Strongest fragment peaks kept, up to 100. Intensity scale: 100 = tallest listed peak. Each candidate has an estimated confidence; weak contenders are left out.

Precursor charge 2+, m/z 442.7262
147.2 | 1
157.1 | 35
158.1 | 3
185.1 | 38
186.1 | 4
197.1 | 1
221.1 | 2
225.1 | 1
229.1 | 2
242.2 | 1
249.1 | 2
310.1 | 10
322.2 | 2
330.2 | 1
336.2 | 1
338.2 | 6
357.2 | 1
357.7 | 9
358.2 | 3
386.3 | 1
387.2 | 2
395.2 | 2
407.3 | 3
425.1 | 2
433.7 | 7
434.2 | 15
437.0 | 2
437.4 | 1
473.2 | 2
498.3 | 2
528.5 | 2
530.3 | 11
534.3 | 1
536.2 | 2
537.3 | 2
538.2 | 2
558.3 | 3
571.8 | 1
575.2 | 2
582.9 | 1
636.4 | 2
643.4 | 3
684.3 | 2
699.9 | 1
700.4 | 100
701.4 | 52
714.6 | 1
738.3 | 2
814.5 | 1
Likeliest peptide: ALGDFAYK (0.99)
Modifications: none; Elemental formula: C42H61N9O12; Matched intensity: 71%; Backbone bonds with an ion: 4 of 7; Measured neutral mass: 883.438 Da
Peaks accounted for: 157.1: a(2); 185.1: b(2); 310.1: y(2); 407.3: y(7)^2; 433.7: prec-H2O^2; 558.3: b(6)-NH3; 643.4: y(5); 700.4: y(6); 701.4: y(6) iso1

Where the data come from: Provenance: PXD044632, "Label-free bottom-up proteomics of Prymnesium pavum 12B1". In terms of species, the sample is from Prymnesium parvum. Sample details: strain: 12B1; material: lyophilized cell pellet; extract: tryptic peptides (urea/SDS lysate). The digest was prepared with trypsin. Run on Orbitrap Fusion, fragmented with CID. Fragments were measured at unit resolution, so match them within 0.5 m/z.